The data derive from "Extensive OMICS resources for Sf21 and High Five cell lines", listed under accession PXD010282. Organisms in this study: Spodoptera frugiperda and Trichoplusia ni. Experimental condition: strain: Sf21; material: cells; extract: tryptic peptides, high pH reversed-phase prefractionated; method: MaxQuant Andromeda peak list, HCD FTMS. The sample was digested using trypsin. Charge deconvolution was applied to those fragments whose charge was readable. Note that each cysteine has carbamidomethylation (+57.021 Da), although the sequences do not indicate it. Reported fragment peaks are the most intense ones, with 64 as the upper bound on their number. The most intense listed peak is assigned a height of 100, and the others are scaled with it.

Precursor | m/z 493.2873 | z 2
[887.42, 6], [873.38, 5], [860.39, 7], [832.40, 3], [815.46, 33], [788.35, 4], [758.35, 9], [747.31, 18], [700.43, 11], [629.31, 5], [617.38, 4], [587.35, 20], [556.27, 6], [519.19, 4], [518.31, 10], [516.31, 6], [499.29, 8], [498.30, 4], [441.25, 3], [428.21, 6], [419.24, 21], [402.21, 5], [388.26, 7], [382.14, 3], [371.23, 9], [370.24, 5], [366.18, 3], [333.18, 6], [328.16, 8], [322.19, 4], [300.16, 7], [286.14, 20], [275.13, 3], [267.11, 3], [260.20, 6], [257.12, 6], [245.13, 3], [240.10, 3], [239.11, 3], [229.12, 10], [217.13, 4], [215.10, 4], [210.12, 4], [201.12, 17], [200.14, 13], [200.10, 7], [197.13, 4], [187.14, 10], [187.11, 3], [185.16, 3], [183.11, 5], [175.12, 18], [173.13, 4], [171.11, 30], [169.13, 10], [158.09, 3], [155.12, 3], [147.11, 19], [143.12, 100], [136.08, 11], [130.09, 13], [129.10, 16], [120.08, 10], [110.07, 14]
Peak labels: y1-H2O (129.10) | y1-NH3 (130.09) | a2 (143.12) | y1 (147.11) | b2 (171.11) | internal VD-CO (187.11) | internal AQ (200.10) | internal DL-CO (201.12) | internal VD (215.10) | internal DL (229.12) | internal QQ (257.12) | y2 (260.20) | b3 (286.14) | internal DLA (300.16) | internal AQQ (328.16) | y3-H2O (370.24) | y3-NH3 (371.23) | y3 (388.26) | internal DLAQ (428.21) | internal LAQQ (441.25) | y4-H2O (498.30) | y4-NH3 (499.29) | y4 (516.31) | y5 (587.35) | y6 (700.43) | y7 (815.46)
Ranked matches:
1. AVDLAQQLK (confidence 99%)
Mods: none | Monoisotopic mass: 984.5604 Da | Matched intensity: 60% | Precursor neutral mass: 984.560 Da